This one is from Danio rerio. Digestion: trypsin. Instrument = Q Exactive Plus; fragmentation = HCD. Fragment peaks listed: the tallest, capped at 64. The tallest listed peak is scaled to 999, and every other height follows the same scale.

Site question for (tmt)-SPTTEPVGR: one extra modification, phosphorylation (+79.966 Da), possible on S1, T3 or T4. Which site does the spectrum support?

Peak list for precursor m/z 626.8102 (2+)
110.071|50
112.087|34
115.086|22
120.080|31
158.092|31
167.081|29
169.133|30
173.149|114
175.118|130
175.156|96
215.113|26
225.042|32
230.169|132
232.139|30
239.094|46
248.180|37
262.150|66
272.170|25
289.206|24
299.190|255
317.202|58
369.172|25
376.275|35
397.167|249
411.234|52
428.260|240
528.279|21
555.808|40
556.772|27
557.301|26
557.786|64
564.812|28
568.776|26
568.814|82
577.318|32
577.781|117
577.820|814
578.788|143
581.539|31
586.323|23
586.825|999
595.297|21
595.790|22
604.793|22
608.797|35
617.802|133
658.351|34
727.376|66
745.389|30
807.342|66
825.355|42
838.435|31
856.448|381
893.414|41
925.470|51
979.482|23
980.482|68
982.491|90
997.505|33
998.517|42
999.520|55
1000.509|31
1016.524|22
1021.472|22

(tmt)-S(ph)PTTEPVGR, modified at S1. Evidence: b(1) at 397.167 and y(8) at 856.448. Fits S1. Does not fit T3. S1 accounts for b(1) at 397.167, y(6) at 658.351 and y(8) at 856.448, which T4 cannot do.

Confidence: high, 99%
Assigned peaks: 175.118 = y(1), 232.139 = y(2), 428.260 = y(4), 557.301 = y(5), 658.351 = y(6), 856.448 = y(8), 397.167 = b(1), 825.355 = b(5), 1021.472 = b(7), 158.092 = y(1)-NH3, 215.113 = y(2)-NH3, 411.234 = y(4)-NH3, 838.435 = y(8)-H2O, 727.376 = b(5)-H3PO4, 807.342 = b(5)-H2O, 369.172 = a(1), 577.820 = precursor-H3PO4++, 617.802 = precursor-H2O++, 112.087 = imm R-NH3, 230.169 = tag ion